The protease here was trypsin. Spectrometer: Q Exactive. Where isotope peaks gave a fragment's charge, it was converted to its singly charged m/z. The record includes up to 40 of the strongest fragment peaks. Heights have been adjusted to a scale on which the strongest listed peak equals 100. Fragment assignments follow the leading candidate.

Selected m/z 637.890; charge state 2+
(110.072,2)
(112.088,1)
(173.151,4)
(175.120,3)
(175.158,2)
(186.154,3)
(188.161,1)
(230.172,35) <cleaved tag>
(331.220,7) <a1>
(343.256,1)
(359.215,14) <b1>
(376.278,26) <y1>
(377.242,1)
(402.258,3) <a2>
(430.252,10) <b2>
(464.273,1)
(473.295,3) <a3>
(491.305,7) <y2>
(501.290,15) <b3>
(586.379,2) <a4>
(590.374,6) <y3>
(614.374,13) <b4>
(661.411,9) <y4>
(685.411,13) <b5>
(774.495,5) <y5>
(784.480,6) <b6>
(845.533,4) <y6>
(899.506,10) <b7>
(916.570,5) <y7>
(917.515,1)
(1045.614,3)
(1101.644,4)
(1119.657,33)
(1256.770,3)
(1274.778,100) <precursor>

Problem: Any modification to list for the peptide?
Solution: Yes, report a TMT 6/10/11-plex tag on the N-terminus and a TMT 6/10/11-plex tag on K8.

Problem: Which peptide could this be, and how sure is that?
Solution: (+229.16)-EAALAVDK(+229.16) [0.99]

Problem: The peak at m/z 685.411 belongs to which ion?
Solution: Peak at m/z 685.411, assigned b5: the first 5 residues (EAALA), charge 1+.

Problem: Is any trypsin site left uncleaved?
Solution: None were missed.

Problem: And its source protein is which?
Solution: Dihydrolipoyl dehydrogenase (odhL, P52992), residues 462 to 469.